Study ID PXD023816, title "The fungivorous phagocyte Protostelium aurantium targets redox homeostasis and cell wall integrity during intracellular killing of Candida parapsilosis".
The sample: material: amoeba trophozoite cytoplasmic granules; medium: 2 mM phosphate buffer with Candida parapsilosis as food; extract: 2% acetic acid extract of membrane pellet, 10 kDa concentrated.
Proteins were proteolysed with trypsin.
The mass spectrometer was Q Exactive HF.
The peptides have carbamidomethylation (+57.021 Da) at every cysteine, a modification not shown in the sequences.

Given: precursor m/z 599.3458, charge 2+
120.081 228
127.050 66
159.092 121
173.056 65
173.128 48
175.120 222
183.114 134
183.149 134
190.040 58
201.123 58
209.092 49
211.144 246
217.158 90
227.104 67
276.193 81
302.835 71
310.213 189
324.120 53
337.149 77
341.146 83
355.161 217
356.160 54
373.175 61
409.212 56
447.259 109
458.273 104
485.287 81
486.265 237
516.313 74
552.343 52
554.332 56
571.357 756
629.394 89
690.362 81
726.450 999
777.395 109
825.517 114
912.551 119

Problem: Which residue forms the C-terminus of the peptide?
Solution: R (arginine).

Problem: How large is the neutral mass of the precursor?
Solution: Taking the proton mass 1.00728 off the m/z and then multiplying by 2 gives 1196.677 Da.

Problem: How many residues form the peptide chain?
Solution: Length: 11 residues.

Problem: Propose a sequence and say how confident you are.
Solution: GDLSVPLVIER
Assignment confidence: secure, 99%

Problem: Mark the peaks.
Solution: y6 (726.45), y1 (175.12), b4-H2O (355.16), internal VPL (310.21), y8 (912.55), y7 (825.52), y5 (629.39), y4 (516.31), b2 (173.06), b4 (373.18)

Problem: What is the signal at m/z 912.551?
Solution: What appears at m/z 912.551 is y8, namely the last 8 residues (SVPLVIER), charge 1+.

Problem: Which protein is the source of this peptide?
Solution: glucan endo-1,3-beta-D-glucosidase (PROFUN_11188, A0A2P6NAT7, Planoprotostelium fungivorum), residues 591 to 601.

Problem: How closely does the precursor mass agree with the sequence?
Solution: Calc. m/z 599.3455, error +0.5 ppm.

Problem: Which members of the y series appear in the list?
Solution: y1, y4, y5, y6, y7 and y8.